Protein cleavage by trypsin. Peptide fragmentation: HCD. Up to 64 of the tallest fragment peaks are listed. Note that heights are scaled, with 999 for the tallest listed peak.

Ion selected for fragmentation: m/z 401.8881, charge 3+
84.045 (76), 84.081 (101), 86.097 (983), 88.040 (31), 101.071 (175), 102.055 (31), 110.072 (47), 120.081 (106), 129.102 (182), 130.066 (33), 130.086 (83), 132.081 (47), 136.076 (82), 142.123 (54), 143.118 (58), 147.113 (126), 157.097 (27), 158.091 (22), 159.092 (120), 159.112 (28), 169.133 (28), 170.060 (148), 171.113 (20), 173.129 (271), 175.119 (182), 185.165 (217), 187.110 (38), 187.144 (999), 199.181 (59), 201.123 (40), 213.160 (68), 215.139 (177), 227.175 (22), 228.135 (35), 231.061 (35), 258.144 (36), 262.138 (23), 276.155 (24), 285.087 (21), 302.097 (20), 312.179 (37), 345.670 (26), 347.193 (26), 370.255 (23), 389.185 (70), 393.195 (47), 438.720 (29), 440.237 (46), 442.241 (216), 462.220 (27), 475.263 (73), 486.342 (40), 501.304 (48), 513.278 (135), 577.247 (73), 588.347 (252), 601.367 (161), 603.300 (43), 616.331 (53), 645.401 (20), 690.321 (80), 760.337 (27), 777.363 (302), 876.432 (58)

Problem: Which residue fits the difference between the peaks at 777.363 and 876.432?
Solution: The gap amounts to 99.069; the matching residue is valine (V) at residue mass 99.068.

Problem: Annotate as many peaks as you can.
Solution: 84.045 -> immonium Q-17 | 86.097 -> immonium L/I | 101.071 -> immonium Q | 110.072 -> immonium H | 136.076 -> immonium Y | 158.091 -> y(1)-17 | 159.112 -> internal VS-28 | 175.119 -> y(1) | 185.165 -> internal IV-28 | 187.110 -> internal VS | 187.144 -> a(2) | 199.181 -> internal LI-28 | 213.160 -> internal IV | 215.139 -> b(2) | 227.175 -> internal LI | 312.179 -> y(2) | 345.670 -> y(5)^2 | 389.185 -> y(6)^2 | 438.720 -> y(7)^2 | 440.237 -> y(3) | 603.300 -> y(4) | 760.337 -> y(6)-17 | 777.363 -> y(6) | 876.432 -> y(7)

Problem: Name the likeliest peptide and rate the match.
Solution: TLIVSSYQHR, probability 99%